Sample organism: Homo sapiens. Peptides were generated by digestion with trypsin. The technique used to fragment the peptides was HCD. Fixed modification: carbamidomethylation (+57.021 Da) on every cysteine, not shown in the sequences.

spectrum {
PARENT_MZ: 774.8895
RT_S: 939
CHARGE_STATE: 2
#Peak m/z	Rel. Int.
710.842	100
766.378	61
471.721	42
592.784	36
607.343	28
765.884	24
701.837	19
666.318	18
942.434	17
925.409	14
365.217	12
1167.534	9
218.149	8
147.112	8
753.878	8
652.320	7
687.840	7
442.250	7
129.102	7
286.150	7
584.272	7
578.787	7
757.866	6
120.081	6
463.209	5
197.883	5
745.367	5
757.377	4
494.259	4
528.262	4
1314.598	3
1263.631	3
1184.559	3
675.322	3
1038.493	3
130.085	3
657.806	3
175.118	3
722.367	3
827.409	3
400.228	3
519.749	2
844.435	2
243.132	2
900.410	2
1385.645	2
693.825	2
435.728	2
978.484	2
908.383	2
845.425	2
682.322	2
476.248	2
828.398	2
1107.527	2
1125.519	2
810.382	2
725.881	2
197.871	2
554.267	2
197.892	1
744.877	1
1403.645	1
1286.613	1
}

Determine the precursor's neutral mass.
In daltons, 1547.764, from (m/z − 1.00728) × 2.

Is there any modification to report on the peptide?
No.

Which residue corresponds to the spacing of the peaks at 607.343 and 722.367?
It works out to 115.024, which fits aspartate (D) (residue mass 115.027).

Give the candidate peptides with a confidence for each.
1) REREQQDLEFAK - confident, 99%

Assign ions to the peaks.
766.378 is p-NH3^2; 471.721 is b7^2; 592.784 is b9^2; 607.343 is y5; 765.884 is p-H2O^2; 701.837 is b11^2; 666.318 is b10^2; 942.434 is b7; 925.409 is b7-NH3; 365.217 is y3; 1167.534 is b9-NH3; 218.149 is y2; 147.112 is y1; 687.840 is y11-H2O^2; 442.250 is b3; 129.102 is y1-H2O; 286.150 is b2; 584.272 is b9-NH3^2; 120.081 is immonium F; 463.209 is b7-NH3^2; 494.259 is y4; 528.262 is b8^2; 1314.598 is b10-NH3; 1263.631 is y10; 1184.559 is b9; 1038.493 is b8-NH3; 130.085 is y1-NH3; 657.806 is b10-NH3^2; 722.367 is y6; 827.409 is b6; 519.749 is b8-NH3^2; 243.132 is int(LE); 1385.645 is b11-NH3; 978.484 is y8; 682.322 is b5-NH3; 476.248 is y4-H2O; 1107.527 is y9; 810.382 is b6-NH3; 554.267 is y9^2

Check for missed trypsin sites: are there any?
After R1 and R3; 2 in total.

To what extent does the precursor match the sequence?
That is an error of -3.1 ppm, since the calculated m/z is 774.8919.